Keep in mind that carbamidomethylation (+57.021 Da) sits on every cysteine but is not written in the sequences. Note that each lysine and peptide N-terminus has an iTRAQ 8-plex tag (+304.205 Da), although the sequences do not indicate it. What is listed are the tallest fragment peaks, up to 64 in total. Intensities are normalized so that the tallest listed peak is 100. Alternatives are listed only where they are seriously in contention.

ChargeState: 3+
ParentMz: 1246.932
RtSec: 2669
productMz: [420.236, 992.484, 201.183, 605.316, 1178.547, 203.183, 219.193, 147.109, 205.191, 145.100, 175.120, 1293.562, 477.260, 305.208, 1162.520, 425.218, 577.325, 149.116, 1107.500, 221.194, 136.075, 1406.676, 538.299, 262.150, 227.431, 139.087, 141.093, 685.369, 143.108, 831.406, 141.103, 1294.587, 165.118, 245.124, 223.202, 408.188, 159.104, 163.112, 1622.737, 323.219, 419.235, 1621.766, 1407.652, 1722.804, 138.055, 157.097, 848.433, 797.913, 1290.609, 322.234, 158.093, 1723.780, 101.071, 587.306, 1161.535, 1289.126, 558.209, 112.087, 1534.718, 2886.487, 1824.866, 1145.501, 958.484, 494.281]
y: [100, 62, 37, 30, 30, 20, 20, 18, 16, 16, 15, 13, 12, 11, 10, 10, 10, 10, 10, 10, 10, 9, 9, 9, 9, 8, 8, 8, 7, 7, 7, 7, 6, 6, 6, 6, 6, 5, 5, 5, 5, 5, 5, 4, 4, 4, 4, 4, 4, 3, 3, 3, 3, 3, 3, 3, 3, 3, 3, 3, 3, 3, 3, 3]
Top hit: N[+0.9840]GQPESEDKYGTTTSQLDADGSYFLYSR
Match probability: 0.99
Modified residues: deamidation on N1
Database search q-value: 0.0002
Measured neutral mass: 3737.774 Da
Order not shown by the fragments: P4-E5, S6-D8, Y10-T12, G21-S22
Marked peaks: 420.236 (b1); 992.484 (y8); 605.316 (b3); 1178.547 (y10); 175.120 (y1); 1293.562 (y11); 477.260 (b2); 1162.520 (b8); 425.218 (y3); 577.325 (a3); 1107.500 (y9); 136.075 (Y immonium); 1406.676 (y12); 538.299 (y4); 262.150 (y2); 685.369 (y5); 831.406 (b5); 245.124 (y2-NH3); 408.188 (y3-NH3); 1622.737 (y26-H2O++); 1621.766 (y14); 1722.804 (y15); 848.433 (y6); 797.913 (b9++); 158.093 (y1-NH3); 101.071 (Q immonium); 587.306 (b3-H2O); 1161.535 (y10-NH3); 1289.126 (y20++); 112.087 (R-NH3 immonium); 1534.718 (y13); 1145.501 (b8-NH3); 958.484 (b12++)

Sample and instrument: Source species: Capra hircus. The sample: strain: Anhui white goat; material: ovary; itraq mix: prepubertal and pubertal ovaries. Digestion enzyme: trypsin. Data were collected on Q Exactive HF.